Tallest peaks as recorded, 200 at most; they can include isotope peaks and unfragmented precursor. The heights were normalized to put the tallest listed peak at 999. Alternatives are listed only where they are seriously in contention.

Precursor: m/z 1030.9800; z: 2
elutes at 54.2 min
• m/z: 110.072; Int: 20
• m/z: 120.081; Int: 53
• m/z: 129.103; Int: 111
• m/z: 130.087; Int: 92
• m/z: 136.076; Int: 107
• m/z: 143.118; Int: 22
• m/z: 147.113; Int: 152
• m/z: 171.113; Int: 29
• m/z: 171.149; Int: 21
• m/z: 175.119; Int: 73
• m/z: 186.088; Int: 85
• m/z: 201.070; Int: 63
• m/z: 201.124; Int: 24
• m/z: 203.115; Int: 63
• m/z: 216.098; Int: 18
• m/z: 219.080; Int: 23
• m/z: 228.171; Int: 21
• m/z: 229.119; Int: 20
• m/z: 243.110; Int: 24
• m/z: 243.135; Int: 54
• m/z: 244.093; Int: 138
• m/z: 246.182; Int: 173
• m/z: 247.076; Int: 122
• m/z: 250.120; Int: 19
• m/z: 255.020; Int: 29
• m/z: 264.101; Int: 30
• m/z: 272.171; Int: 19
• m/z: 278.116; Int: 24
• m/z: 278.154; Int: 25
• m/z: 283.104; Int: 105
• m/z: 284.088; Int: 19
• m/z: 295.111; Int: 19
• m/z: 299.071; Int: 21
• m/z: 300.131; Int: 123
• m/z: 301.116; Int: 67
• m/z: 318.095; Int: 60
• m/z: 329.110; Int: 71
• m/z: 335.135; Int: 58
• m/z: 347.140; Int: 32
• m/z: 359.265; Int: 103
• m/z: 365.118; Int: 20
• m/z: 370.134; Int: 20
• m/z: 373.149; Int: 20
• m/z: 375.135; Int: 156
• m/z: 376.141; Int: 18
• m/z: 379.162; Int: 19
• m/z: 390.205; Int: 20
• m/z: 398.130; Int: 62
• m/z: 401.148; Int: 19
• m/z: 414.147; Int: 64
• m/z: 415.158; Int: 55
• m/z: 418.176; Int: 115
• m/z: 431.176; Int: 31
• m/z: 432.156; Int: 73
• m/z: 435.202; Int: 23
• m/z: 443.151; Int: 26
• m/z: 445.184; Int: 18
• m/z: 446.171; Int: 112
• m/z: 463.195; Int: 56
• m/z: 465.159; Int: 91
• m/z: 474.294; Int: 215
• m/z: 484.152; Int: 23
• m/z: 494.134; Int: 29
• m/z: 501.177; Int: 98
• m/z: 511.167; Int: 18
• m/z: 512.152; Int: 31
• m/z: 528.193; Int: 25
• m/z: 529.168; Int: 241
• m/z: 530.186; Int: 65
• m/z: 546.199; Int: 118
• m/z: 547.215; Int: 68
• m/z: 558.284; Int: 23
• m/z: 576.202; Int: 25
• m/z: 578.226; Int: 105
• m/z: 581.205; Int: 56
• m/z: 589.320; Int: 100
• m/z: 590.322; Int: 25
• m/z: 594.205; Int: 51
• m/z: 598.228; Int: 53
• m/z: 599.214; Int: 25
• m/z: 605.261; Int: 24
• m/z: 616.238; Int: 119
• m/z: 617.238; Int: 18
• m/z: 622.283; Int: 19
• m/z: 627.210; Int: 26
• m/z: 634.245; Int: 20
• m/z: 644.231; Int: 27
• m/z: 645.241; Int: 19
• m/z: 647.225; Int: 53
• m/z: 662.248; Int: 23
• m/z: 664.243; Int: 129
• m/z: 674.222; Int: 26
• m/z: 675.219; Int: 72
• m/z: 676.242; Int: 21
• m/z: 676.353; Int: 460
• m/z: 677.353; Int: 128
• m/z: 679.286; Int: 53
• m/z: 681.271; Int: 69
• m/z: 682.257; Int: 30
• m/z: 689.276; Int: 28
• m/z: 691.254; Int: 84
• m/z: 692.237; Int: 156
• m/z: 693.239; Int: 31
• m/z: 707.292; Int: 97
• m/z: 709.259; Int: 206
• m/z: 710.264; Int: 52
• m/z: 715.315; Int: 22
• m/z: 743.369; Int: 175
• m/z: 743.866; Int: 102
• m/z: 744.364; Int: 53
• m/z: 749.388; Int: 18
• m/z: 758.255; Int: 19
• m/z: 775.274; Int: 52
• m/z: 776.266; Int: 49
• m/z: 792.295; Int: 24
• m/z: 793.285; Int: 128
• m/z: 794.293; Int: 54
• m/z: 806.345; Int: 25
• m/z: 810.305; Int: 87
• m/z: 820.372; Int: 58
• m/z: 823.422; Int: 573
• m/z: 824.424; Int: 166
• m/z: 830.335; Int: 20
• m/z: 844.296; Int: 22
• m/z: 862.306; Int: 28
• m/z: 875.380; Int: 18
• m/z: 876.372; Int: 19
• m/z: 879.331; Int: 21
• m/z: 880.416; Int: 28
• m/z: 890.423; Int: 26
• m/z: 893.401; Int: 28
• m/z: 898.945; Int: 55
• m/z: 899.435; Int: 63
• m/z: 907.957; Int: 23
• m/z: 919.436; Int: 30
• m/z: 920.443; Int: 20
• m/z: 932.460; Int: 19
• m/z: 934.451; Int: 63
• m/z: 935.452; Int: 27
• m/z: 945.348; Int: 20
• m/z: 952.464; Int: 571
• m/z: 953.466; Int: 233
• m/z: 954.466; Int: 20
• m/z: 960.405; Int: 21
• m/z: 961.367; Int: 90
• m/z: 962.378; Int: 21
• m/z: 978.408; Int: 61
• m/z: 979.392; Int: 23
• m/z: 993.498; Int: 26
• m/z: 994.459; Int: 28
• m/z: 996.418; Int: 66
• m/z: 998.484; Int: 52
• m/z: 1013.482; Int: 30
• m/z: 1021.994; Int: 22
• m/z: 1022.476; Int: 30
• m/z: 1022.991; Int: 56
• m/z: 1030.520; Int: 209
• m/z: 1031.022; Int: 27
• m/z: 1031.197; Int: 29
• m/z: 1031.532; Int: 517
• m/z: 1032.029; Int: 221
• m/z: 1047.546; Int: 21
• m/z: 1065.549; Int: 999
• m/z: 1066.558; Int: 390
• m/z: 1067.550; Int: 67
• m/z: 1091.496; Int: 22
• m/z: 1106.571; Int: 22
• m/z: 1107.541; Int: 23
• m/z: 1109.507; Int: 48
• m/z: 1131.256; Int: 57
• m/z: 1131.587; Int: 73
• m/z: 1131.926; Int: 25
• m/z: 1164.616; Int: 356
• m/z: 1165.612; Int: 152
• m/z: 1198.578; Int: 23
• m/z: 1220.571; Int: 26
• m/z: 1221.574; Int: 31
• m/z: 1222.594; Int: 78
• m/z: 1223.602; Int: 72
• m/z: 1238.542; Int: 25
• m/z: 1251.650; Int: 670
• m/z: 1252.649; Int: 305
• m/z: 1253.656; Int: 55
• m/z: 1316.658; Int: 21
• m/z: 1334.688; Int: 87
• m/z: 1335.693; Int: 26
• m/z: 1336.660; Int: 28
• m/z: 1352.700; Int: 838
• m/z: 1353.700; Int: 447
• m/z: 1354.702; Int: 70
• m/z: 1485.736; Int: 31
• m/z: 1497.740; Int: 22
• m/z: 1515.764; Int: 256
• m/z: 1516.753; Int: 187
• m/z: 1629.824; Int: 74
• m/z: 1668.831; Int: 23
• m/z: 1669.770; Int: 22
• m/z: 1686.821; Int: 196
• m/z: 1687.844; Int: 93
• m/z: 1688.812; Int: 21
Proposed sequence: MDQGNYTSVLEFSDDIVK (secure)
Formula: C89H137N21O33S
Precursor error: +2.2 ppm
Bonds covered: 16 of 17
Protein's organism: Homo sapiens
Observed mass: 2059.945 Da
Order not fixed by the main ion series: M1-D2
Ions assigned: 147.113 [y1 +K], 246.182 [y2 +V], 359.265 [y3 +I], 474.294 [y4 +D], 589.320 [y5 +D], 676.353 [y6 +S], 823.422 [y7 +F], 952.464 [y8 +E], 1065.549 [y9 +L], 1164.616 [y10 +V], 1251.650 [y11 +S], 1352.700 [y12 +T], 1515.764 [y13 +Y], 1686.821 [y15 +GN], 247.076 [b2 +MD], 375.135 [b3 +Q], 432.156 [b4 +G], 546.199 [b5 +N], 709.259 [b6 +Y], 810.305 [b7 +T], 996.418 [b9 +SV], 1109.507 [b10 +L], 1238.542 [b11 +E], 129.103 [y1-H2O], 130.087 [y1-NH3], 228.171 [y2-H2O], 934.451 [y8-H2O], 1047.546 [y9-H2O], 1334.688 [y12-H2O], 1497.740 [y13-H2O], 1668.831 [y15-H2O], 898.945 [y16-H2O++], 899.435 [y16-NH3++], 414.147 [b4-H2O], 528.193 [b5-H2O], 529.168 [b5-NH3], 691.254 [b6-H2O], 692.237 [b6-NH3], 792.295 [b7-H2O], 793.285 [b7-NH3], 879.331 [b8-H2O], 978.408 [b9-H2O], 979.392 [b9-NH3], 1091.496 [b10-H2O], 219.080 [a2], 347.140 [a3], 681.271 [a6], 1022.476 [parent-NH3++], 186.088 [internal QG], 201.124 [internal DI-CO], 216.098 [internal DQ-CO], 229.119 [internal DI], 243.135 [internal LE], 244.093 [internal DQ], 250.120 [internal NY-CO], 278.116 [internal NY], 300.131 [internal QGN], 301.116 [internal DQG], 318.095 [internal SDD], 335.135 [internal GNY], 379.162 [internal NYT], 390.205 [internal LEF], 415.158 [internal DQGN], 431.176 [internal SDDI], 463.195 [internal QGNY], 120.081 [immonium F], 136.076 [immonium Y], 376.141 [b3 13C], 590.322 [y5 13C], 677.353 [y6 13C], 693.239 [b6-NH3 13C], 710.264 [b6 13C], 794.293 [b7-NH3 13C], 824.424 [y7 13C], 935.452 [y8-H2O 13C], 953.466 [y8 13C], 954.466 [y8 13C2], 1066.558 [y9 13C], 1165.612 [y10 13C], 1252.649 [y11 13C], 1253.656 [y11 13C2], 1335.693 [y12-H2O 13C], 1353.700 [y12 13C], 1354.702 [y12 13C2]

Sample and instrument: The sample analysed here came from Homo sapiens. Digestion protease: trypsin. Peptide fragmentation: HCD.